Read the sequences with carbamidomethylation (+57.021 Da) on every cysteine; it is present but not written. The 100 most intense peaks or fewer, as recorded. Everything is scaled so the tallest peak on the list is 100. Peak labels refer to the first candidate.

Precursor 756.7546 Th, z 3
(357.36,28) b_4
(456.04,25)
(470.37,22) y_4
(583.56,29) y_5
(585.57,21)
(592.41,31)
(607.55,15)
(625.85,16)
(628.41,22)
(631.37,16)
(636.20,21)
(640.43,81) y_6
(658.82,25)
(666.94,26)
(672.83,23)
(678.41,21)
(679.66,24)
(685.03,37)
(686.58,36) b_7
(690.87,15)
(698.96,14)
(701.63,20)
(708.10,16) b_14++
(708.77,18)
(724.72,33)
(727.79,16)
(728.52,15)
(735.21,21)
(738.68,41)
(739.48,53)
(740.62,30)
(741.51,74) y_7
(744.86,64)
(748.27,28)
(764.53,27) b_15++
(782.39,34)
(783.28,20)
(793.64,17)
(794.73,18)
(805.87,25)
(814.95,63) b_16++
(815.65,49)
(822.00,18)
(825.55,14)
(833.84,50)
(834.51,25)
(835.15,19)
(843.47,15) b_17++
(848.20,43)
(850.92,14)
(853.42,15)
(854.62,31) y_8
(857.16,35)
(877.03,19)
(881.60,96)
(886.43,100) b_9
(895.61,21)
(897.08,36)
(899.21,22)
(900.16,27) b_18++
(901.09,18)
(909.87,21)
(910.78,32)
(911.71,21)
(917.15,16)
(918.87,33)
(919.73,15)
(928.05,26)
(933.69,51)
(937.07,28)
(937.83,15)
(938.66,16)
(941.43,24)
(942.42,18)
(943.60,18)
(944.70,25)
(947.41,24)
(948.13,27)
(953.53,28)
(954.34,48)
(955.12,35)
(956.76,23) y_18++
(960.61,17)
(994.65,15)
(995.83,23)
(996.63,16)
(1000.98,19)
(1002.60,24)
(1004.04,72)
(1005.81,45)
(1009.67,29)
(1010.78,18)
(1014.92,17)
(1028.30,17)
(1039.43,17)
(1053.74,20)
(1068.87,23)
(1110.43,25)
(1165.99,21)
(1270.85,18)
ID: VSGITDLSINSIDVLTGLDTVK(+8) 99%
PTMs: a heavy SILAC label on K22 | Elemental formula: C92[13C]6H170N22[15N]2O36 | Mass error: +3.0 ppm | Intensity explained: 20% | Backbone bonds with an ion: 8 of 21 | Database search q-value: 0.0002 | Source protein: Adenylosuccinate synthetase (purA, P65884) | Species: Staphylococcus aureus | Observed mass: 2267.242 Da | Residues whose order the peaks leave open: V1-I4, T5-L7, S8-I9, N10-V14, D19-K22

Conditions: Taxon: Staphylococcus aureus subsp. aureus str. Newman. Digestion: trypsin. The spectra were recorded with CID fragmentation. Fragment tolerance: 0.5 m/z.